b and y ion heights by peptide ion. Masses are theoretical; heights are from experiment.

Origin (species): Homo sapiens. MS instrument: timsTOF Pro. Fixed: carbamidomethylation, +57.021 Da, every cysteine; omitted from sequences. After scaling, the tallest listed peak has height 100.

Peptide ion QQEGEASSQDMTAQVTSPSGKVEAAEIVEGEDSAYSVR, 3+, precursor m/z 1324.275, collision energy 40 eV
595.320:90 y5
797.379:31 y7
983.443:68 y9
1097.037:83 y21^2
1140.553:89 y22^2
1191.077:63 y23^2
1211.554:100 y11
1324.638:9 y12
1524.718:67 y14

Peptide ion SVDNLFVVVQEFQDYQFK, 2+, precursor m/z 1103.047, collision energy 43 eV
294.181:54 y2
416.178:67 b4
422.240:63 y3
529.262:8 b5
585.303:69 y4
676.330:73 b6
700.330:98 y5
775.398:100 b7
874.467:8 b8
1101.594:40 b10
1104.500:60 y8
1230.636:34 b11
1232.558:47 y9
1331.627:15 y10
1430.695:8 y11

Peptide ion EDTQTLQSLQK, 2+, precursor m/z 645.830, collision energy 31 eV
245.077:23 b2
275.171:25 y2
346.124:34 b3
388.255:19 y3
474.183:61 b4
475.287:52 y4
575.231:36 b5
603.346:100 y5
688.315:18 b6
716.430:59 y6
816.373:10 b7
817.478:48 y7
903.405:21 b8
945.536:13 y8
1046.584:12 y9
1161.611:9 y10

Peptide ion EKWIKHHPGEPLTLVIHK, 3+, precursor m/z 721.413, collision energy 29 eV
525.321:65 y9^2
528.791:94 b8^2
553.832:78 y10^2
557.301:100 b9^2
557.308:75 b4
670.349:16 b11^2
670.888:66 y12^2
959.521:14 b7
1049.635:45 y9
1056.574:71 b8
1106.657:52 y10
1113.595:47 b9

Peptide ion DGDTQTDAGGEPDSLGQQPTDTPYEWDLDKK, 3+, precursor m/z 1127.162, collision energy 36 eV
597.295:54 y9^2
618.237:52 b6
733.263:46 b7
804.301:49 b8
804.383:100 y13^2
804.425:35 y6
918.344:50 b10
932.442:30 y15^2
1017.494:39 y17^2
1231.572:79 y21^2
1288.593:46 y23^2

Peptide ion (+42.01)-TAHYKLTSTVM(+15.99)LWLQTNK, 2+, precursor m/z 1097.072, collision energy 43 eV
490.262:100 y4
643.320:98 b5
789.425:13 y6
902.509:55 y7
1045.531:54 b9
1291.635:100 b11
1404.719:59 b12

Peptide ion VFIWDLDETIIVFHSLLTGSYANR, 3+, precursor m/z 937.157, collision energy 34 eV
247.144:61 b2
360.228:52 b3
546.307:37 b4
661.334:38 b5
732.883:32 y13^2
774.419:37 b6
789.425:65 y14^2
889.445:22 b7
896.491:41 y16^2
1018.526:59 y18^2
1075.068:52 y19^2
1132.582:53 y20^2
1225.621:100 y21^2
1225.636:41 b21^2
1261.154:7 b22^2
1282.163:18 y22^2

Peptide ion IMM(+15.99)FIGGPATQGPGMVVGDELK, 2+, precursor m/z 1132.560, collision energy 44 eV
504.266:47 y4
539.236:59 b4
561.288:100 y5
652.320:37 b5
660.356:37 y6
709.341:53 b6
766.363:76 b7
1044.539:68 y10
1101.561:29 y11
1229.620:52 y12
1330.667:6 y13
1555.778:6 y16

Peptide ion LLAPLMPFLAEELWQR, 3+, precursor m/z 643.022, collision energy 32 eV
298.213:58 b3
303.178:53 y2
508.349:81 b5
602.341:67 y4
639.390:60 b6
644.838:67 y10^2
731.383:36 y5
736.443:100 b7
860.426:56 y6
883.511:34 b8
931.463:23 y7

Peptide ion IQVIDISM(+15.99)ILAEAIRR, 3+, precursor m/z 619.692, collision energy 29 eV
242.150:49 b2
341.218:36 b3
569.329:37 b5
588.332:67 y10^2
644.874:53 y11^2
702.387:100 y12^2
715.421:15 y6
758.929:76 y13^2
808.464:48 y14^2
872.493:42 y15^2

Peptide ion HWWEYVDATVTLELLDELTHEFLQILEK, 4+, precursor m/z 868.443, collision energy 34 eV
324.146:40 b2
389.239:68 y3
451.203:55 b6^2
502.324:57 y4
508.717:57 b7^2
544.235:81 b8^2
578.822:73 y9^2
594.759:37 b9^2
629.346:57 y10^2
630.382:100 y5
639.267:55 b4
644.293:73 b10^2
685.888:61 y11^2
694.817:55 b11^2
743.466:30 y6
750.409:43 y12^2
751.359:24 b12^2
802.331:65 b5
807.922:71 y13^2
815.880:59 b13^2
864.464:32 y14^2
872.422:51 b14^2
890.535:43 y7
901.399:20 b6
921.006:39 y15^2
985.528:76 y16^2
986.478:58 b16^2
1016.426:40 b7
1042.070:72 y17^2
1087.463:60 b8
1092.594:71 y18^2
1142.128:45 y19^2
1156.636:20 y9
1188.511:22 b9
1287.579:28 b10
1630.754:6 b13

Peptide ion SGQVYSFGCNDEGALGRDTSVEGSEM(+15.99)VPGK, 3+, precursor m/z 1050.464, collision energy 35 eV
301.187:28 y3
372.188:34 b4
535.251:22 b5
547.291:17 y5
622.283:32 b6
754.357:32 y14^2
769.352:22 b7
826.373:26 b8
839.409:37 y16^2
949.430:23 y9
986.404:20 b9
1048.498:18 y10
1051.448:100 b20^2
1082.495:22 y21^2
1191.021:30 y23^2
1264.555:3 y24^2
1308.071:29 y25^2
1389.603:19 y26^2